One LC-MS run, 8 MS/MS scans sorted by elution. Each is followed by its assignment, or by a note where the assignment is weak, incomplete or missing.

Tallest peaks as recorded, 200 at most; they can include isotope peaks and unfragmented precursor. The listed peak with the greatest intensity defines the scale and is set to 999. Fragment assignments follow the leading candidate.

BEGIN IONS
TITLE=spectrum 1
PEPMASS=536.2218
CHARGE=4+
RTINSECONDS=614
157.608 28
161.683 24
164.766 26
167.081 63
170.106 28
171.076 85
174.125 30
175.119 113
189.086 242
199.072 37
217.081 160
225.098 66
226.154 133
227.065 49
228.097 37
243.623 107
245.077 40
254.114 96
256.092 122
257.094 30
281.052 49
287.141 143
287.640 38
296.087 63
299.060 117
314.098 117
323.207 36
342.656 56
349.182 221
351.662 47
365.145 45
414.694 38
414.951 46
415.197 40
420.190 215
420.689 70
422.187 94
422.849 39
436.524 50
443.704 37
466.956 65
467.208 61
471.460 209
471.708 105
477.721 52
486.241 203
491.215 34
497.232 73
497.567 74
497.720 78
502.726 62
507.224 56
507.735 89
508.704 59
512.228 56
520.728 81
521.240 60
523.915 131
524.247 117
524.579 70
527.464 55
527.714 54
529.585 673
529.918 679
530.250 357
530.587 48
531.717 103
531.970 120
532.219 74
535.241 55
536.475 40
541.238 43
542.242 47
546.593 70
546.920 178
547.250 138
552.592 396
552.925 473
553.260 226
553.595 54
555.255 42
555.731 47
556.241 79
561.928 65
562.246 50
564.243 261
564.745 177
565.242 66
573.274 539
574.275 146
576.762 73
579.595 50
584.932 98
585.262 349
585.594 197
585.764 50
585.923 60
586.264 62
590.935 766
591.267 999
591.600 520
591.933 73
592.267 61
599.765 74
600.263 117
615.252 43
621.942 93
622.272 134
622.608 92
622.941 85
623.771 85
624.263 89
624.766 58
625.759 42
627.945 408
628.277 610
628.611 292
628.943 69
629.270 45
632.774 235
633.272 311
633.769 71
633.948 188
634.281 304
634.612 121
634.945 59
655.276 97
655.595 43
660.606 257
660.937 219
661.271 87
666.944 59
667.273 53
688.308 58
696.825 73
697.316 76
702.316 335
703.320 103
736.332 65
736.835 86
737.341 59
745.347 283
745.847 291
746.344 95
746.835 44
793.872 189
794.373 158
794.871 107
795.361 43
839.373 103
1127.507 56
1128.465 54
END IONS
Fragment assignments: 175.119: y1, 243.623: y4++, 256.092: b3-H2O, 257.094: b3-H2O iso1, 287.141: y5++, 287.640: y5++ iso1, 323.207: internal PPK, 342.656: y6-H2O++, 349.182: y3, 351.662: y6++, 420.190: y7++, 420.689: y7++ iso1, 422.187: y11+++, 486.241: y4, 497.232: y13+++, 497.567: y13+++ iso1, 502.726: b10-H3PO4++, 520.728: y9++, 529.585: y14+++, 529.918: y14+++ iso1, 530.250: y14+++ iso2, 530.587: y14+++ iso3, 531.717: prec-H2O++++, 531.970: prec-H2O++++ iso1, 532.219: prec-H2O++++ iso2, 555.731: y10-NH3++, 556.241: y5-NH3, 564.243: y10++, 564.745: y10++ iso1, 565.242: y10++ iso2, 573.274: y5, 574.275: y5 iso1, 623.771: y11-H2O++, 624.263: y11-NH3++, 624.766: y11-NH3++ iso1, 632.774: y11++, 633.272: y11++ iso1, 633.769: y11++ iso2, 688.308: y12-NH3++, 696.825: y12++, 702.316: y6, 703.320: y6 iso1, 736.835: y13-NH3++, 737.341: y13-NH3++ iso1, 745.347: y13++, 745.847: y13++ iso1, 746.344: y13++ iso2, 793.872: y14++, 794.373: y14++ iso1, 794.871: y14++ iso2, 839.373: y7
Proposed peptide: GSEDS(ph)PPKHSSNHESHSSR (fair, 70%); GS(ph)EDSPPKHSSNHESHSSR (speculative, 30%)
The fragments leave the site open.

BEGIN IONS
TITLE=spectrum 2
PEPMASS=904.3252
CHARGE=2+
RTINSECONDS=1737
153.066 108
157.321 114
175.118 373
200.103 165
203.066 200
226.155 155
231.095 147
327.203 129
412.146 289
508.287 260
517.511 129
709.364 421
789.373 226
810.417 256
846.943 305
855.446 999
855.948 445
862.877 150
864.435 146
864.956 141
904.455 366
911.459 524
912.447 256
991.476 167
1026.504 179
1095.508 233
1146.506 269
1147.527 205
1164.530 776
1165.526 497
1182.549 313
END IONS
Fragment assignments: 175.118: y1, 203.066: b2, 508.287: y4, 709.364: y6, 810.417: y7, 911.459: y8, 1095.508: y10-H3PO4, 1182.549: y11-H3PO4
Proposed peptide: SDGS(ph)TSS(ph)DTTSNSFVR (tentative, 60%); SDGST(ph)SS(ph)DTTSNSFVR (speculative, 20%); SDGS(ph)TS(ph)SDTTSNSFVR (speculative, 5%); another sequence or form (speculative, 15%)
The fragments leave the site open.

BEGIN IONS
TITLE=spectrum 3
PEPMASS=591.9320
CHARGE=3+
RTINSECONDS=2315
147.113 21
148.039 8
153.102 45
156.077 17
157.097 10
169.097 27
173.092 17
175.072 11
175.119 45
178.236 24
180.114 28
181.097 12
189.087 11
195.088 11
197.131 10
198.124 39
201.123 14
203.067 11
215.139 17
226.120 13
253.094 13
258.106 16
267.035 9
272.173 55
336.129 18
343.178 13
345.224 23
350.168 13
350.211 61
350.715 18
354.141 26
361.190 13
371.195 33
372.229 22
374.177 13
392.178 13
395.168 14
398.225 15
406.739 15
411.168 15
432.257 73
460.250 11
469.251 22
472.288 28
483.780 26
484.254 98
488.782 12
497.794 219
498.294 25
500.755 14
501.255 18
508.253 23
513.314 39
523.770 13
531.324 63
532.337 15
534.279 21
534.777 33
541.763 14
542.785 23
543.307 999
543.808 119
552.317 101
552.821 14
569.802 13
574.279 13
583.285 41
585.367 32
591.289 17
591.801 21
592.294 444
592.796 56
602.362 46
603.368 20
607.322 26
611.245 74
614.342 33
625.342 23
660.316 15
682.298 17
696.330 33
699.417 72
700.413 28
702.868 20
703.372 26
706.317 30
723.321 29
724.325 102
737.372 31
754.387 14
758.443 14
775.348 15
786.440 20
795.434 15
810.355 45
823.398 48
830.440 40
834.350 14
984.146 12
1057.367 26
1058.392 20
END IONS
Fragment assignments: 175.072: a2, 175.119: y1, 203.067: b2, 345.224: y3, 350.211: y7++, 350.715: y7++ iso1, 432.257: y4, 513.314: y5-H2O, 523.770: y10-H2O++, 531.324: y5, 602.362: y6, 603.368: y6 iso1, 699.417: y7, 702.868: y13++, 703.372: y13++ iso1, 737.372: y14-H3PO4++, 786.440: y8, 1057.367: b9-H2O
Proposed peptide: DSS(ph)PSRDYSPAVSGLR (good, 95%)
Molecular formula: C70H113N22O30P; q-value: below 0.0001; Residues the ladder does not order: D1-S2, P4-Y8, G14-L15

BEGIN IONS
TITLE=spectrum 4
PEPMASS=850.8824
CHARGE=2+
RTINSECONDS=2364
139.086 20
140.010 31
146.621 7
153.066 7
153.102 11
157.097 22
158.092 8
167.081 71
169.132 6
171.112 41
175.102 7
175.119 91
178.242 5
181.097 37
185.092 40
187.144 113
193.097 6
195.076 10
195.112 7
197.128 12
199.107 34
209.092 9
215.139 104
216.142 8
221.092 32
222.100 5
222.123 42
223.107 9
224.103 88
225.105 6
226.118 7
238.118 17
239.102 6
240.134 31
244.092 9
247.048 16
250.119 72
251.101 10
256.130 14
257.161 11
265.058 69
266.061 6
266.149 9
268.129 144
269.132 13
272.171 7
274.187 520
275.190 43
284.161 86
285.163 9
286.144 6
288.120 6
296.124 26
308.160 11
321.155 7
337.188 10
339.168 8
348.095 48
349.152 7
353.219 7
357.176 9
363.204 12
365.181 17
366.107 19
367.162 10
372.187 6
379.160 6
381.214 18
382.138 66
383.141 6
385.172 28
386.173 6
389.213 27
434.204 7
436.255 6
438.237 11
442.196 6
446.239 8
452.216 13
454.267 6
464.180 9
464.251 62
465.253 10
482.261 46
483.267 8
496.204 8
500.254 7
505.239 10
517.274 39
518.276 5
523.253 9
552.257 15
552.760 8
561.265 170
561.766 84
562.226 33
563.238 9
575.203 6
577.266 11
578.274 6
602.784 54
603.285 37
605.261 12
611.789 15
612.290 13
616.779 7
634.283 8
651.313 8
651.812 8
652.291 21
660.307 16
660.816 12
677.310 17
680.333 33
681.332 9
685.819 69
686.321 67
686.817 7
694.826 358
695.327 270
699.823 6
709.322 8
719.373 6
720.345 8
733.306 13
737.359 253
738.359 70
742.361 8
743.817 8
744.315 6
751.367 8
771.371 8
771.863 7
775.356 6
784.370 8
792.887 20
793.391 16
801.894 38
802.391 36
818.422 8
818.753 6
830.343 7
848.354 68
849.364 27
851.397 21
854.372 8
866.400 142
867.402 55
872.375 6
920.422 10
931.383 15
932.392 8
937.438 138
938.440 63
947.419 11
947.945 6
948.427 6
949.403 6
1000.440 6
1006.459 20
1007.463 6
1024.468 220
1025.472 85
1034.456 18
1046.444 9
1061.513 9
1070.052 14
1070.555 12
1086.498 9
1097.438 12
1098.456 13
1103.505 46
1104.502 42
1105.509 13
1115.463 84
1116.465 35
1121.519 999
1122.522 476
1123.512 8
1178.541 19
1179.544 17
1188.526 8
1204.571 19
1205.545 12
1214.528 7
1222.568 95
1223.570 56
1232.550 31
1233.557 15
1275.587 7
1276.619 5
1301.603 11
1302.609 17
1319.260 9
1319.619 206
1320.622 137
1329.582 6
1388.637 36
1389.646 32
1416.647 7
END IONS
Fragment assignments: 157.097: internal PS-CO, 158.092: y1-NH3, 167.081: internal PS-H2O, 171.112: internal PT-CO, 175.119: y1, 181.097: internal PT-H2O, 185.092: internal PS, 187.144: a2, 193.097: internal GY-CO, 197.128: b2-H2O, 199.107: internal PT, 215.139: b2, 216.142: b2 iso1, 221.092: internal GY, 238.118: internal PSA-H2O, 244.092: internal QD, 247.048: internal S(ph)P-H2O, 256.130: internal PSA, 257.161: y2-NH3, 265.058: internal S(ph)P, 266.061: internal S(ph)P iso1, 274.187: y2, 275.190: y2 iso1, 284.161: b3-H3PO4, 285.163: b3-H3PO4 iso1, 288.120: internal SAE, 348.095: internal S(ph)PT-H2O, 349.152: internal GYQ, 357.176: internal TPSA, 366.107: internal S(ph)PT, 372.187: y3-NH3, 381.214: b4-H3PO4, 382.138: b3, 383.141: b3 iso1, 385.172: internal PSAE, 386.173: internal PSAE iso1, 389.213: y3, 442.196: internal PSAEG, 464.180: internal GYQD, 482.261: b5-H3PO4, 483.267: b5-H3PO4 iso1, 517.274: y4, 518.276: y4 iso1, 552.257: y10-H2O++, 552.760: y10-H2O++ iso1, 561.265: y10++, 561.766: y10++ iso1, 562.226: b5-H2O, 602.784: y11-H2O++, 603.285: y11-H2O++ iso1, 611.789: y11++, 612.290: y11++ iso1, 651.313: y12-H2O++, 651.812: y12-H2O++ iso1, 660.307: y12++, 680.333: y5, 681.332: y5 iso1, 694.826: y13-H3PO4++, 695.327: y13-H3PO4++ iso1, 737.359: y6, 738.359: y6 iso1, 743.817: y13++, 744.315: y13++ iso1, 751.367: y14-H3PO4++, 801.894: prec-H3PO4++, 802.391: prec-H3PO4++ iso1, 866.400: y7, 867.402: y7 iso1, 937.438: y8, 938.440: y8 iso1, 1006.459: y9-H2O, 1007.463: y9-H2O iso1, 1024.468: y9, 1025.472: y9 iso1, 1086.498: b11-H3PO4, 1103.505: y10-H2O, 1104.502: y10-H2O iso1, 1105.509: y10-H2O iso2, 1121.519: y10, 1122.522: y10 iso1, 1205.545: y11-NH3, 1222.568: y11, 1223.570: y11 iso1, 1301.603: y12-H2O, 1302.609: y12-H2O iso1, 1319.619: y12, 1320.622: y12 iso1, 1329.582: b13-H3PO4, 1388.637: y13-H3PO4, 1389.646: y13-H3PO4 iso1
Proposed peptide: TLS(ph)PTPSAEGYQDVR (firm, 99%)
Molecular formula: C69H110N19O29P; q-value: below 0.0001; Residues the ladder does not order: T1-L2

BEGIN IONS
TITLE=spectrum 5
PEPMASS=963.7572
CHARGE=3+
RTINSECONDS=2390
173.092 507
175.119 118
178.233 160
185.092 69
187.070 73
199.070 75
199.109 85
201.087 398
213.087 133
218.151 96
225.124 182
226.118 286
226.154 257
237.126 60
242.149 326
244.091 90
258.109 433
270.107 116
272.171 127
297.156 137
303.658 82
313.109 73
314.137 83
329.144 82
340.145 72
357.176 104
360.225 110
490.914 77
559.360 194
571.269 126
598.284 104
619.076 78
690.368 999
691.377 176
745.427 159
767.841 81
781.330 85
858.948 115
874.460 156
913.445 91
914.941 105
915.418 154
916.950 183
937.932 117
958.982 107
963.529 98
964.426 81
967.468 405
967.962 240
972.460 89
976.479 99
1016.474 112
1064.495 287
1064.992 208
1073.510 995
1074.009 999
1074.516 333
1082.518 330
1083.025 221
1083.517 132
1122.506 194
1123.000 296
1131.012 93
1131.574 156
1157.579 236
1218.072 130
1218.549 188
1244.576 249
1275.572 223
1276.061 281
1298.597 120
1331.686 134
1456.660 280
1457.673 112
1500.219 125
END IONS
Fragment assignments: 175.119: y1, 225.124: b2-NH3, 242.149: b2, 272.171: y2, 340.145: b3-NH3, 357.176: b3, 598.284: y10-H2O++, 690.368: y6, 691.377: y6 iso1, 916.950: y17-H3PO4++, 967.468: y18-H3PO4++, 967.962: y18-H3PO4++ iso1, 1073.510: y20-H3PO4++, 1074.009: y20-H3PO4++ iso1, 1074.516: y20-H3PO4++ iso2, 1122.506: y20++, 1123.000: y20++ iso1, 1131.012: y21-H3PO4++, 1275.572: y24-H3PO4++
Proposed peptide: LQDSSDPDTGSEEEVSSRLS(ph)PPHSPR (fair, 65%); LQDSSDPDTGSEEEVSS(ph)RLSPPHSPR (speculative, 10%); LQDSSDPDTGS(ph)EEEVSSRLSPPHSPR (speculative, 10%); LQDSSDPDTGSEEEVS(ph)SRLSPPHSPR (speculative, 10%)
The fragments leave the site open.

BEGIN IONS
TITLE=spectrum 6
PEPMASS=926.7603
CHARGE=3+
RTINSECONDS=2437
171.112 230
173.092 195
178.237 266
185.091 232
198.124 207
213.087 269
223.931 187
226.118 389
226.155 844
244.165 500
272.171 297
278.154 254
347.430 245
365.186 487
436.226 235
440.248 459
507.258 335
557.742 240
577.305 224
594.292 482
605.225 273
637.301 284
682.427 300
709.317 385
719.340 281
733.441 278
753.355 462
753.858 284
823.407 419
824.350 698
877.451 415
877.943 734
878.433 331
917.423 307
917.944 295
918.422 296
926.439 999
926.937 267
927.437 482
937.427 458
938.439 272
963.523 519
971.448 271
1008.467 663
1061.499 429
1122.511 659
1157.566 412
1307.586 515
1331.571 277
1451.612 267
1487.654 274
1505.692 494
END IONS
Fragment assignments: 185.091: internal PD-CO, 213.087: internal PD, 226.155: internal PK, 278.154: y2, 365.186: y3, 436.226: y4, 440.248: b4-NH3, 507.258: y5, 594.292: y6, 637.301: b11++, 682.427: b6, 709.317: y7, 753.355: y15++, 753.858: y15++ iso1, 824.350: y8, 937.427: y9, 938.439: y9 iso1, 963.523: b9-H3PO4, 1008.467: y10, 1061.499: b9, 1122.511: y11, 1307.586: y13, 1487.654: y15-H2O, 1505.692: y15
Proposed peptide: KLTNPKS(ph)PDPDPTGQNALDDSAASMK (firm, 98%)
Molecular formula: C112H185N32O46PS; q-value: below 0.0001; Residues the ladder does not order: K1-K6, S7-D9, P10-D11, P12-T13, G14-Q15, M25-K26

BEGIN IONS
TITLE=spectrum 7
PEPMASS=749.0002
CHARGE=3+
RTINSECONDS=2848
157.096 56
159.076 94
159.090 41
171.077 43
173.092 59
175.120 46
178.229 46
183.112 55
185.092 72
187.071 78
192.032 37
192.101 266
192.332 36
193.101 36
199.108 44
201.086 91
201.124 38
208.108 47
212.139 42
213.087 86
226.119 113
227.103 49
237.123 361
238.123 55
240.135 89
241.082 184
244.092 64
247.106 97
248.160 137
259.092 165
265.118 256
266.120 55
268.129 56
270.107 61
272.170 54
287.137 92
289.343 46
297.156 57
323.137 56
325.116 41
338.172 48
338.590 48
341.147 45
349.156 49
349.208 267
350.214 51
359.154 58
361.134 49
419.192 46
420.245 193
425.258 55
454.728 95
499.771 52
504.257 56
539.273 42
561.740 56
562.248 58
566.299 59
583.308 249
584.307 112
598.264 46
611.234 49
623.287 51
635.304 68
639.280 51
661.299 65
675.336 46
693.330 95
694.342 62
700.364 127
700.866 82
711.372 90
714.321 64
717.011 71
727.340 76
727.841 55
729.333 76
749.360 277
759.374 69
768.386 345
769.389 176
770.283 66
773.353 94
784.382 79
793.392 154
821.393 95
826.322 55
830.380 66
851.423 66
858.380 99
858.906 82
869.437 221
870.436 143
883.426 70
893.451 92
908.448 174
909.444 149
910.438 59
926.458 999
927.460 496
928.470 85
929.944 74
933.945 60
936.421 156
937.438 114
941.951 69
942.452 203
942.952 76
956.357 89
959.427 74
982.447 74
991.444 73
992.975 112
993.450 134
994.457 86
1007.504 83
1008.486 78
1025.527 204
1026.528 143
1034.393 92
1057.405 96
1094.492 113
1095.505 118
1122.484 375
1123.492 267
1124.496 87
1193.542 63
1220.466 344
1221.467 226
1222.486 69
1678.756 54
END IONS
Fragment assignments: 157.096: internal VG, 159.076: internal GT, 173.092: internal AT, 187.071: internal GE, 237.123: a2, 247.106: b2-H2O, 248.160: y2, 265.118: b2, 266.120: b2 iso1, 287.137: internal TGQ, 349.208: y3, 350.214: y3 iso1, 420.245: y4, 454.728: y9-H2O++, 504.257: y10-H2O++, 561.740: b10-H3PO4++, 583.308: y5, 584.307: y5 iso1, 711.372: y6, 768.386: y7, 769.389: y7 iso1, 821.393: b7-H3PO4, 851.423: y8-H2O, 869.437: y8, 870.436: y8 iso1, 908.448: y9-H2O, 909.444: y9-H2O iso1, 926.458: y9, 927.460: y9 iso1, 928.470: y9 iso2, 936.421: b8-H3PO4, 941.951: y18-H3PO4++, 993.450: b9-H3PO4, 994.457: b9-H3PO4 iso1, 1007.504: y10-H2O, 1008.486: y10-NH3, 1025.527: y10, 1026.528: y10 iso1, 1034.393: b8, 1122.484: b10-H3PO4, 1123.492: b10-H3PO4 iso1, 1124.496: b10-H3PO4 iso2, 1220.466: b10, 1221.467: b10 iso1
Proposed peptide: YTMSRS(ph)LDGEVGTGQYATTK (fair, 65%); YTMS(ph)RSLDGEVGTGQYATTK (speculative, 35%)
The fragments leave the site open.

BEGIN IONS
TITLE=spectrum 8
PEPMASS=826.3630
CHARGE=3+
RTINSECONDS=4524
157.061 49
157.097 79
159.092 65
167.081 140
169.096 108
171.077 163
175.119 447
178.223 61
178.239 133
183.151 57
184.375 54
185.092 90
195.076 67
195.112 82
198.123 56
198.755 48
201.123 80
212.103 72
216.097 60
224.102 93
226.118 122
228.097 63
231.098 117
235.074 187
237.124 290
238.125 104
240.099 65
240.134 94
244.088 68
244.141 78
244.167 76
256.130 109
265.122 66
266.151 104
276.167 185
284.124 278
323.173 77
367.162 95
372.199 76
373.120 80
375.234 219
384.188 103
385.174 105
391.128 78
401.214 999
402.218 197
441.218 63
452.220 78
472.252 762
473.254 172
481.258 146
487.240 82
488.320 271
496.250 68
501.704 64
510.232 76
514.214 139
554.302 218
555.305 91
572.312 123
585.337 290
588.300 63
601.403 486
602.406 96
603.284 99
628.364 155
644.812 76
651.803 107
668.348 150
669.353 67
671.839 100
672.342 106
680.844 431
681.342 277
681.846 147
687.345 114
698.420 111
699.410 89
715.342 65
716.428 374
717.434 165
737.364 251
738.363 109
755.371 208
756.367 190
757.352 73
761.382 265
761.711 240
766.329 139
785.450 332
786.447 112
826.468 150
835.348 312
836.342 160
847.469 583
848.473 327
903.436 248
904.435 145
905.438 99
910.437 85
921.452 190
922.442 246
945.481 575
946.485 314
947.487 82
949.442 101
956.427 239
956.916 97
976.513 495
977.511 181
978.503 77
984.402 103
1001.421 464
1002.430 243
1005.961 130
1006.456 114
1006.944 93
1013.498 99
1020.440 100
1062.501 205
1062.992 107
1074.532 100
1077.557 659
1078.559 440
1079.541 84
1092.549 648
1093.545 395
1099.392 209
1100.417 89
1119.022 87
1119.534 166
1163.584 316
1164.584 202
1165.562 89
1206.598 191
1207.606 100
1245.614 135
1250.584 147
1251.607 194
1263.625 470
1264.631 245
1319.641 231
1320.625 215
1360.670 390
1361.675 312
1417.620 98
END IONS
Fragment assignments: 175.119: y1, 244.141: b2, 276.167: y2, 284.124: internal PGE, 372.199: b3, 375.234: y3, 385.174: internal PGET, 441.218: b4-H3PO4, 488.320: y4, 514.214: internal PGETE, 554.302: b5-H3PO4, 555.305: b5-H3PO4 iso1, 601.403: y5, 602.406: y5 iso1, 668.348: b6-H3PO4, 669.353: b6-H3PO4 iso1, 671.839: y12-H2O++, 672.342: y12-H2O++ iso1, 680.844: y12++, 681.342: y12++ iso1, 681.846: y12++ iso2, 698.420: y6-H2O, 699.410: y6-NH3, 716.428: y6, 717.434: y6 iso1, 766.329: b6, 835.348: b7-H3PO4, 847.469: y7, 848.473: y7 iso1, 976.513: y8, 977.511: y8 iso1, 1077.557: y9, 1078.559: y9 iso1, 1099.392: b9-H2O, 1206.598: y10, 1207.606: y10 iso1, 1245.614: y11-H2O, 1263.625: y11, 1264.631: y11 iso1, 1360.670: y12, 1361.675: y12 iso1
Proposed peptide: SRQS(ph)LNS(ph)PSPGETEMDLLVTR (fair, 70%); SRQS(ph)LNSPS(ph)PGETEMDLLVTR (speculative, 25%)
The fragments leave the site open.

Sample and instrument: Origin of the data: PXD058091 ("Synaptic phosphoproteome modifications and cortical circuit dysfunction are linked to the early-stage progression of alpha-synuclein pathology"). The sample was taken from Mus musculus. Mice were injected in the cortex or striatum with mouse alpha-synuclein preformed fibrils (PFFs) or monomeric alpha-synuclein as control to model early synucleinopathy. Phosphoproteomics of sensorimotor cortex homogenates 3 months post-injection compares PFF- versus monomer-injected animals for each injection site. Sample conditions: strain: C57; material: sensorimotor cortex homogenate; treatment: alpha-synuclein preformed fibrils; time: 3 months post-injection; extract: phosphopeptide enrichment (PolyMAC). Digestion was done with trypsin. Which instrument and fragmentation? Orbitrap Fusion Lumos and HCD.